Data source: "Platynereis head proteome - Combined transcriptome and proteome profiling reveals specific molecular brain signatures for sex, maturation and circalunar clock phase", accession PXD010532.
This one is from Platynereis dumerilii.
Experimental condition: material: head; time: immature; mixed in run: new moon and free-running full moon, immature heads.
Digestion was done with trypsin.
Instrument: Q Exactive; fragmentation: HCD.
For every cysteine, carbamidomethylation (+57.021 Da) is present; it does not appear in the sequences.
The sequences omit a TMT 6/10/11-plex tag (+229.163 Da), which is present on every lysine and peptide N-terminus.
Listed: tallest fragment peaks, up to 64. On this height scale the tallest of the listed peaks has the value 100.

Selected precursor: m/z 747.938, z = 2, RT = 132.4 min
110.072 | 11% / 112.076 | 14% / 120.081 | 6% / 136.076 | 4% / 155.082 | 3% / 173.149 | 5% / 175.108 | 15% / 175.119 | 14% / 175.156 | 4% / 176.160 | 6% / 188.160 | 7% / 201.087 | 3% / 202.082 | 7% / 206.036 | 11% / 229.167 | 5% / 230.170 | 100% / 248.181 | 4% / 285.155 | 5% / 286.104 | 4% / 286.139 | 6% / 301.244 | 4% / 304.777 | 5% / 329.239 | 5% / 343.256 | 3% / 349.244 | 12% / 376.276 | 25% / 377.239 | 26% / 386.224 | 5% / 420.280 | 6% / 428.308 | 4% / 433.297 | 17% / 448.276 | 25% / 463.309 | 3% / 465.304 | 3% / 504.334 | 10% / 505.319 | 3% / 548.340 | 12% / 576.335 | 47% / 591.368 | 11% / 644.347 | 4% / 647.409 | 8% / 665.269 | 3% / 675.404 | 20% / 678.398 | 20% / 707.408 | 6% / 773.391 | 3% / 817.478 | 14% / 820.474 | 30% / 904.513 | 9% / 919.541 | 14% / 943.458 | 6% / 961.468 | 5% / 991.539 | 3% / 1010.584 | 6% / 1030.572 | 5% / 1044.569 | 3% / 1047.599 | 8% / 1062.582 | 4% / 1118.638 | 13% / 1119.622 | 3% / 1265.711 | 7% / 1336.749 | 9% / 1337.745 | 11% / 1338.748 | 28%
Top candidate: FAQVAASSAGK
Certainty: 0.99
Molecular formula: C61[13C]8H113N15[15N]2O19
Share of listed intensity explained: 64%
Residues the ladder does not order: none
Peak labels: intact tag (230.170), b3 (576.335), y7 (820.474), b1 (377.239), y1 (376.276), b2 (448.276), b4 (675.404), y5 (678.398), y2 (433.297), y8 (919.541), b6 (817.478), y10 (1118.638), a3 (548.340), a1 (349.244), y4 (591.368), y3 (504.334), b7 (904.513), a4 (647.409), y9 (1047.599), a2 (420.280), immonium F (120.081), y9-NH3 (1030.572), b9 (1062.582), b8 (991.539), b9-H2O (1044.569)